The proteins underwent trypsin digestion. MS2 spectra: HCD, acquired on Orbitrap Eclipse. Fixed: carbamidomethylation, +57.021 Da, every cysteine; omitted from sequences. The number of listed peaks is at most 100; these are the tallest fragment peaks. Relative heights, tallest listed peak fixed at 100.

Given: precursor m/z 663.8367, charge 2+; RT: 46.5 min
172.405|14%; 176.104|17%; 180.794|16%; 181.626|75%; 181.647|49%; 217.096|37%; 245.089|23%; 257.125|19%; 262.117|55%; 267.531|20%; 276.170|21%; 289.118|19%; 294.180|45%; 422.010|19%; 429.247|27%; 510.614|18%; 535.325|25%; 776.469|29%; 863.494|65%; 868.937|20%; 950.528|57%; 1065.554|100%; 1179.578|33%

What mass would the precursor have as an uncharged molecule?
From (m/z − 1.00728) × 2 we get 1325.659 Da.

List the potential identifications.
FNDSSIQQIFK, 99%

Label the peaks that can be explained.
b2-NH3+	245.089
internal-QQ	257.125
b2+	262.117
y2-H2O+	276.170
y2+	294.180
y4+	535.325
y6+	776.469
y7+	863.494
y8+	950.528
y9+	1065.554

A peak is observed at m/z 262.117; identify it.
m/z 262.117, ion b2+, the first 2 residues (FN), charge 1+.

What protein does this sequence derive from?
Heat shock protein 104 (HSP104, P31539), residues 121 to 131.

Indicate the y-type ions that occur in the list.
y2, y4, y6, y7, y8 and y9.